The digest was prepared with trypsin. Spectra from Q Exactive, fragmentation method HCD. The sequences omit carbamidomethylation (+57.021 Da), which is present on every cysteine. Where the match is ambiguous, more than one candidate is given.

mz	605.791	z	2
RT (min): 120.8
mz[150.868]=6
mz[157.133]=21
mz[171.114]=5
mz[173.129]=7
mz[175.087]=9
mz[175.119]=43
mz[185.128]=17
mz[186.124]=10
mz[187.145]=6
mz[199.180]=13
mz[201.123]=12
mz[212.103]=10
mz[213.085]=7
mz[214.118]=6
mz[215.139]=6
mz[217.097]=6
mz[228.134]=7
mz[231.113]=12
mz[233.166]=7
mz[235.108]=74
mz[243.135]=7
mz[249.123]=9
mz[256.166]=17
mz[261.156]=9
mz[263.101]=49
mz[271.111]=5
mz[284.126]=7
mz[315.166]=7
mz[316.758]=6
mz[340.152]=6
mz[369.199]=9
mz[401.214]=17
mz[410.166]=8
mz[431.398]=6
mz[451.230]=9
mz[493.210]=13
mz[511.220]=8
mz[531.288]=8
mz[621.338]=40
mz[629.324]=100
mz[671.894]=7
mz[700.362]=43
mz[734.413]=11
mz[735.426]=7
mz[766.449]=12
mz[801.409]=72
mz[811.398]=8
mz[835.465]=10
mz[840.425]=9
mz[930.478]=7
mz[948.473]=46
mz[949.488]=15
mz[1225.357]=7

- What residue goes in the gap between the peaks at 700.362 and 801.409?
  That is a gap of 101.047, so it matches threonine (T) (residue mass 101.048).

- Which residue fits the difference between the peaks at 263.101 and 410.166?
  The two peaks differ by 147.065; this matches phenylalanine (F), residue mass 147.068.

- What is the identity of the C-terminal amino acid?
  That is arginine (R).

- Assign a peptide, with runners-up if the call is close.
  DFFTAPELDR
Conf.: 0.99

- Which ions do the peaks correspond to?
  175.12 is y1 | 215.14 is internal-EL-CO | 231.11 is internal-FT-H2O | 235.11 is a2 | 243.14 is internal-EL | 249.12 is internal-FT | 263.10 is b2 | 315.17 is y5^2+ | 401.21 is y7^2+ | 410.17 is b3 | 493.21 is b4-H2O | 511.22 is b4 | 629.32 is y5 | 700.36 is y6 | 801.41 is y7 | 930.48 is y8-H2O | 948.47 is y8